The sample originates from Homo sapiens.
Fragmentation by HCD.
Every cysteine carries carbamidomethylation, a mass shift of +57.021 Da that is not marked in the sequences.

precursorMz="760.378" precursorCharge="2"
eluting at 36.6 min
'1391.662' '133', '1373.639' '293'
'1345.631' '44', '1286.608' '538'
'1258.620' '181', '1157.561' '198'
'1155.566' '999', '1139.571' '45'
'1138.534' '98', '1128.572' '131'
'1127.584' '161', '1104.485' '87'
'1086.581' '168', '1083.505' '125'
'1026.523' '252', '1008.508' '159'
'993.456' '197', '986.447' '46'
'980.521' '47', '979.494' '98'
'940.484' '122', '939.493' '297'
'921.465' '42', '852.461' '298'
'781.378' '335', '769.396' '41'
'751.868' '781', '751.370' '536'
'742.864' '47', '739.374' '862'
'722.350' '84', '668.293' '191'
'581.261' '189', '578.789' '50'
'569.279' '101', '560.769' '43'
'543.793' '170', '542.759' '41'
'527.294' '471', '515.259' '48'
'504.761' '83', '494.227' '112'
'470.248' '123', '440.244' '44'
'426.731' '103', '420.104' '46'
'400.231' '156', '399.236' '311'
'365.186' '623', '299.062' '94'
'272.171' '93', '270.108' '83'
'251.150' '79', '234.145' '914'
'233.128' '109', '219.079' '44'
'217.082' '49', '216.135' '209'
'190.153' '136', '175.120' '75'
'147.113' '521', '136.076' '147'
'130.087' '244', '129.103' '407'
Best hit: RLEQPDLSSEMSK, probability 0.99
PTMs: none | Monoisotopic mass: 1518.7348 Da | Explained intensity: 79% | Order not shown by the fragments: R1-E3, P5-D6
Peaks accounted for: y1-H2O (129.103); y1-NH3 (130.087); y1 (147.113); y2-H2O (216.135); int SE (217.082); int MS (219.079); y2 (234.145); y3 (365.186); b3 (399.236); b7²⁺ (426.731); b8²⁺ (470.248); y4 (494.227); b9-H2O²⁺ (504.761); b4 (527.294); b10-H2O²⁺ (569.279); y5 (581.261); y6 (668.293); b6-NH3 (722.350); b6 (739.374); parent-H2O²⁺ (751.370); parent-NH3²⁺ (751.868); y7 (781.378); b7 (852.461); b8 (939.493); y9 (993.456); b9-H2O (1008.508); b9 (1026.523); y10-NH3 (1104.485); b10-NH3 (1138.534); b10 (1155.566); a11 (1258.620); b11 (1286.608); y12-H2O (1345.631); b12 (1373.639)